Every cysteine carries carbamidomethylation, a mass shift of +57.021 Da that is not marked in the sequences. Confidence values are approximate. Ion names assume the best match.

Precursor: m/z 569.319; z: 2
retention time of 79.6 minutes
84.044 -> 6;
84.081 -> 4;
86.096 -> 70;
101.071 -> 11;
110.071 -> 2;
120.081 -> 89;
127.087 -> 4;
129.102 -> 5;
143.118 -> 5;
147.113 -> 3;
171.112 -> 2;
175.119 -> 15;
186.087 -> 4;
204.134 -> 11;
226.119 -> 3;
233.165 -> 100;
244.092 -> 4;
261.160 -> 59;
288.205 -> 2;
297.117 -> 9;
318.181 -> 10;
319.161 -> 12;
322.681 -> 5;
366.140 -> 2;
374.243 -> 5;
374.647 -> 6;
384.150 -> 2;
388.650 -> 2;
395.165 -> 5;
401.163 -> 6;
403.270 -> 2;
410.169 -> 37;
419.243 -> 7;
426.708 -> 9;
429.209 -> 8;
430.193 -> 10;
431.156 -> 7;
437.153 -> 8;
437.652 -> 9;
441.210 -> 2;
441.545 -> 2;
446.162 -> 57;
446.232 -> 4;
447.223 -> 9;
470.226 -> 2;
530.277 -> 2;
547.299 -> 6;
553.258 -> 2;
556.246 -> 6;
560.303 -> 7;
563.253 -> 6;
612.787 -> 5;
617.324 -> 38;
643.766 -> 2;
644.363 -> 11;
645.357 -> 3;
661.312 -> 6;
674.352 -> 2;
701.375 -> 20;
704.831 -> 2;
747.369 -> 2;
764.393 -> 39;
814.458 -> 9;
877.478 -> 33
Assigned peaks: 147.113 is y1, 204.134 is y2, 319.161 is y3, 447.223 is y4, 560.303 is y5, 617.324 is y6, 764.393 is y7, 877.478 is y8, 261.160 is b2, 374.243 is b3, 129.102 is y1-H2O, 429.209 is y4-H2O, 430.193 is y4-NH3, 747.369 is y7-NH3, 233.165 is a2, 143.118 is int GI-CO, 171.112 is int GI, 244.092 is int QD, 318.181 is int LFG, 84.044 is imm. Q-NH3, 84.081 is imm. K-NH3, 86.096 is imm. L/I, 101.071 is imm. Q, 120.081 is imm. F
Candidates, best first: {"FLLFGIQDGK": "confident, 99%"}
Modified residues: none; Theoretical neutral mass: 1136.6230 Da; Bonds covered: 8 of 9; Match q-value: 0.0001; From protein: Tenascin-X (TNXB, P22105); Species: Homo sapiens; Order not shown by the fragments: F1-L2

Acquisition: The sample is from Homo sapiens. Experimental condition: material: aortic valve leaflet; extract: 4 M guanidine hydrochloride extract (core matrisome), deglycosylated. Proteins were subjected to digestion with trypsin. Which instrument and fragmentation? Q Exactive HF and HCD.